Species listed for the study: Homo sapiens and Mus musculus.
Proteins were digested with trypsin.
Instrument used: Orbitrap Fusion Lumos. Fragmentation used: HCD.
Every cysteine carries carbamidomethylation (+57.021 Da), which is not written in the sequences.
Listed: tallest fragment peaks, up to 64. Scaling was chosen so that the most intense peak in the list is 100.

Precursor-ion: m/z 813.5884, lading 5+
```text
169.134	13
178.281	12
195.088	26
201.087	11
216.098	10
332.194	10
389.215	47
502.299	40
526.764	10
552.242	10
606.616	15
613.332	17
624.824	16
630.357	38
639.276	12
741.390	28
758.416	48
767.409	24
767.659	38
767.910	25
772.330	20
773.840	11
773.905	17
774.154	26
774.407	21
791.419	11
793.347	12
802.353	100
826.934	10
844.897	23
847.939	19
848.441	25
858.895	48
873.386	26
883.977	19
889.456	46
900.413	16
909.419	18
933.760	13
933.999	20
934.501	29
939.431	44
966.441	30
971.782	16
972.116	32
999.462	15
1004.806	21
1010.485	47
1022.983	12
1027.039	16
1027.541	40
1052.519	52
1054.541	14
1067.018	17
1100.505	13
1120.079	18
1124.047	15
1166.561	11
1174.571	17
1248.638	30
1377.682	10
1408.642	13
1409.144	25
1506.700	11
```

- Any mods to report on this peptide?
  No, none.

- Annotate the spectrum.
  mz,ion
195.088,b2
216.098,int TN
332.194,y3
389.215,y4
502.299,y5
526.764,y9^2
552.242,b5
606.616,b18^3
613.332,y6-NH3
624.824,y11^2
630.357,y6
639.276,b6
741.390,y7-NH3
758.416,y7
773.840,b15^2
793.347,b16-H2O^2
802.353,b16^2
858.895,b17^2
873.386,b8
889.456,y8
900.413,b18-H2O^2
909.419,b18^2
939.431,b27^3
966.441,b19^2
971.782,b28^3
972.116,b28^3+i
1004.806,b29^3
1010.485,y18^2
1022.983,b20^2
1052.519,y9
1067.018,y19^2
1124.047,y20^2
1166.561,b23^2
1174.571,y21^2
1248.638,y11
1377.682,y12
1408.642,b27^2
1409.144,b27^2+i
1506.700,b29^2

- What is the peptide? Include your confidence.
  GHEDLSPHPLSSSSDGITNLSLSSHMEPVYMQQIGNAK
P(correct): 99%

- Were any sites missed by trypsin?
  Missed sites: 0.

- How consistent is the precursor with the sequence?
  +0.1 ppm, based on a calculated m/z of 813.5883.

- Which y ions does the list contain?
  y3, y4, y5, y6, y7, y8, y9, y11, y12, y18, y19, y20 and y21.

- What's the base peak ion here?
  The signal at m/z 802.353 corresponds to b16^2, namely the first 16 residues (GHEDLSPHPLSSSSDG), charge 2+.